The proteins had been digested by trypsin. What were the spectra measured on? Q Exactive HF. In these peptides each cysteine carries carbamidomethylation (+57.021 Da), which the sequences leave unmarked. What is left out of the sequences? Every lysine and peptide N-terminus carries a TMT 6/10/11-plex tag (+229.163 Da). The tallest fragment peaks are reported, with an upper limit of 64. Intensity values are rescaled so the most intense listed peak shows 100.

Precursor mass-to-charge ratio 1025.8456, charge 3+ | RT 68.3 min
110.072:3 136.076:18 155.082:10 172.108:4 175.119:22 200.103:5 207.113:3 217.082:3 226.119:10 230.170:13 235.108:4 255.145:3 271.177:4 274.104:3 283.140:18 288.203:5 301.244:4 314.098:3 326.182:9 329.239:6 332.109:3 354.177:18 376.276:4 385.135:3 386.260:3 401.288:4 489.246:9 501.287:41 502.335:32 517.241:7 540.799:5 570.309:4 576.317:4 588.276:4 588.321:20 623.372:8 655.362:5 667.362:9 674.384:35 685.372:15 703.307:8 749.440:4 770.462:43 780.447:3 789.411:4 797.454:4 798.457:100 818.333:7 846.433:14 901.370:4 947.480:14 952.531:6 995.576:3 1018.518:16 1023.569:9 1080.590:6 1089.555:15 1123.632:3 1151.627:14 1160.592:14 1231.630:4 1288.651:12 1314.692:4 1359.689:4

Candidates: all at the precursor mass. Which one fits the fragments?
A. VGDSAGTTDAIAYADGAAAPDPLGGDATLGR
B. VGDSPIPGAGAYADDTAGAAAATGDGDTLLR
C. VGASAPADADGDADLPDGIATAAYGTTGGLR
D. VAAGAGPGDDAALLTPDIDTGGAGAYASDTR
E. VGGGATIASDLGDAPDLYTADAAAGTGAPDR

Answer: B
Totals of matched b and y ions: 6 for A, 25 for B, 4 for C, 4 for D and 3 for E.

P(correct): 0.99
Ions assigned:
* 798.457 = b6
* 770.462 = a6
* 501.287 = b3
* 674.384 = y6
* 502.335 = y4
* 175.119 = y1
* 588.321 = b4
* 136.076 = immonium Y
* 283.140 = int(PGAG)
* 354.177 = int(PGAGA)
* 1018.518 = y10
* 1089.555 = y11
* 685.372 = b5
* 846.433 = y8
* 947.480 = y9
* 1151.627 = b11
* 1160.592 = y12
* 230.170 = tag ion
* 1288.651 = y14
* 155.082 = int(PG)
* 226.119 = int(PGA)
* 1023.569 = b9
* 667.362 = b5-18
* 517.241 = int(PGAGAY)
* 329.239 = b1
* 1080.590 = b10
* 952.531 = b8
* 200.103 = int(AGA)
* 288.203 = y2
* 1314.692 = b12
* 271.177 = y2-17
* 789.411 = y7
* 301.244 = a1
* 235.108 = int(AY)
* 1231.630 = y13
* 1359.689 = y15
* 570.309 = b4-18
* 401.288 = y3
* 314.098 = int(DDT-18)
* 1123.632 = a11
* 207.113 = int(AY-28)
* 995.576 = a9
* 217.082 = int(DT)
* 274.104 = int(TGD)
* 780.447 = b6-18
* 386.260 = b2
* 332.109 = int(DDT)